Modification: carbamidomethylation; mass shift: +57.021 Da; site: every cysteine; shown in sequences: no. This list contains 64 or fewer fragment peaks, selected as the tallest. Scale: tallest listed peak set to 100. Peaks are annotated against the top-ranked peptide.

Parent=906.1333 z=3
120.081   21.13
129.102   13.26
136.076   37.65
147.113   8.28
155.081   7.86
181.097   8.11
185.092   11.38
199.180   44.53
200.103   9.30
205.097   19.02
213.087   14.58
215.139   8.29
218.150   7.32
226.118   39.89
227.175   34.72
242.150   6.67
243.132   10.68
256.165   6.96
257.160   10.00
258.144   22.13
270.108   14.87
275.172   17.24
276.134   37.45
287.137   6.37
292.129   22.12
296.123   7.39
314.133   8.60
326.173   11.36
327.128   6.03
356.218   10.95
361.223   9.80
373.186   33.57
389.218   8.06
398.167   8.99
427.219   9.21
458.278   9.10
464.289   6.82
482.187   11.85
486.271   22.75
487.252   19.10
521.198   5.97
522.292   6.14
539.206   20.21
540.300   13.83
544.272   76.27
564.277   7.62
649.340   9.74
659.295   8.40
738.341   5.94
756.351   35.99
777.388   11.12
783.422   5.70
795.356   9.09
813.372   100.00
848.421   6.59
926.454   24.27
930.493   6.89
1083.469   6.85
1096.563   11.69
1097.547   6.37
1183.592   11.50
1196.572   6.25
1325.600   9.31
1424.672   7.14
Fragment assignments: y1 (147.113) | y2 (275.172) | y4 (487.252) | y5 (544.272) | y6 (659.295) | y7 (756.351) | y8 (813.372) | y9 (926.454) | y11 (1096.563) | y12 (1183.592) | b2 (227.175) | b3 (356.218) | b7 (783.422) | b8 (930.493) | y1-H2O (129.102) | y2-H2O (257.160) | y2-NH3 (258.144) | y7-H2O (738.341) | y8-H2O (795.356) | b5-H2O (540.300) | a2 (199.180) | int. GP (155.081) | int. PD-CO (185.092) | int. QA (200.103) | int. PD (213.087) | int. LE-CO (215.139) | int. PQ (226.118) | int. LE (243.132) | int. GPD (270.108) | int. AQS (287.137) | int. YQ (292.129) | int. GPDG (327.128) | int. PQF (373.186) | int. GPDQ (398.167) | int. PDGPD (482.187) | int. PQFL (486.271) | int. PQFLYQ (777.388) | immonium F (120.081) | immonium Y (136.076)
Match: LLETTPQFLYQAQSGLIGPDGPDQK 0.99
Modifications: none
Elemental formula: C122H190N30O40
Monoisotopic mass: 2715.3756 Da
Precursor mass error: +0.9 ppm
Matched intensity: 76%
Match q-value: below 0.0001
Another precursor seems to contribute: FGALVELNCETDFVAK, charge 2, m/z 906.95; its peaks: b2 (205.097) | y2 (218.150) | b3 (276.134) | b4 (389.218) | y4 (464.289) | y9 (1083.469) | y11 (1325.600) | y12 (1424.672)

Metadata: The study covers Candida albicans and Proteus mirabilis HI4320. Proteolysis was carried out with trypsin. The mass spectrometer was Q Exactive HF.